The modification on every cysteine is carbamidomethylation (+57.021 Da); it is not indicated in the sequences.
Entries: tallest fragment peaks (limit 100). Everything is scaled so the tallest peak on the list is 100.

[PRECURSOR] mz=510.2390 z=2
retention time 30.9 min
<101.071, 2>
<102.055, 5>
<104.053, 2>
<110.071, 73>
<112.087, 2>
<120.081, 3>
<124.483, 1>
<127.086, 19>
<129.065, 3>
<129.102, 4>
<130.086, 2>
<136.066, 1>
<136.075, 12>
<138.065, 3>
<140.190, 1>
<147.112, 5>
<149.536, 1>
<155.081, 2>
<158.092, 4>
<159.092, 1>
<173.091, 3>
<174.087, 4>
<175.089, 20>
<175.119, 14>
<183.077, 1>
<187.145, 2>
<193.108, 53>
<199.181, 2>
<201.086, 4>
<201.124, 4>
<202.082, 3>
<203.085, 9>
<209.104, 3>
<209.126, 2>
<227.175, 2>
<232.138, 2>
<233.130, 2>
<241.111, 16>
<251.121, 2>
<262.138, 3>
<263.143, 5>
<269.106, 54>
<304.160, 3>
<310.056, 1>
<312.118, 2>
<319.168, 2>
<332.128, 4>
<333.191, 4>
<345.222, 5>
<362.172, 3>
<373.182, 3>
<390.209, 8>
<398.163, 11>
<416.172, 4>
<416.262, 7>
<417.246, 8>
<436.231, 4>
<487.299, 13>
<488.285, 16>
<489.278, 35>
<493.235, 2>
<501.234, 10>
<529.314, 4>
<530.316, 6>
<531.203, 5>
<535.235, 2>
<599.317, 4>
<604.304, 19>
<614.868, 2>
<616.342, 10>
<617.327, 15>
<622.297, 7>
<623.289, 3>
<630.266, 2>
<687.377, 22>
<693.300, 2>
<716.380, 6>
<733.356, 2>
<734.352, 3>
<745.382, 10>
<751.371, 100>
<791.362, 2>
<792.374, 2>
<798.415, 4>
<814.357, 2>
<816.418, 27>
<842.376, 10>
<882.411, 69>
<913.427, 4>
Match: HMFDVASGR 0.99
Modified residues: none
Calculated mass: 1018.4654 Da
Share of listed intensity explained: 53%
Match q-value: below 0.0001
Protein: Spermatogenesis-associated protein 20 (SPATA20, Q8TB22)
Residues: 542-550
Order not fixed by the main ion series: none
Fragment assignments:
  751.371 y7
  110.071 H immonium
  882.411 y8
  269.106 b2
  489.278 y5
  604.304 y6
  241.111 a2
  175.119 y1
  398.163 b3-18
  501.234 precursor-18^2+
  390.209 y4
  531.203 b4
  416.172 b3
  158.092 y1-17
  120.081 F immonium
  734.352 y7-17
  362.172 internal FDV
  373.182 y4-17
  232.138 y2
  104.053 M immonium
  733.356 y7-18
  319.168 y3
  630.266 b5
  112.087 R-17 immonium

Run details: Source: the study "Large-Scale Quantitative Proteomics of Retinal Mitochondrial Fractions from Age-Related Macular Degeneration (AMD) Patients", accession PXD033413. Sample: Homo sapiens. Conditions of this sample: material: retinal pigment epithelium, organelle-enriched fraction; clinical group: early AMD (Minnesota Grading System stage 2). The sample was digested using trypsin. Spectra were acquired on Orbitrap Fusion Lumos.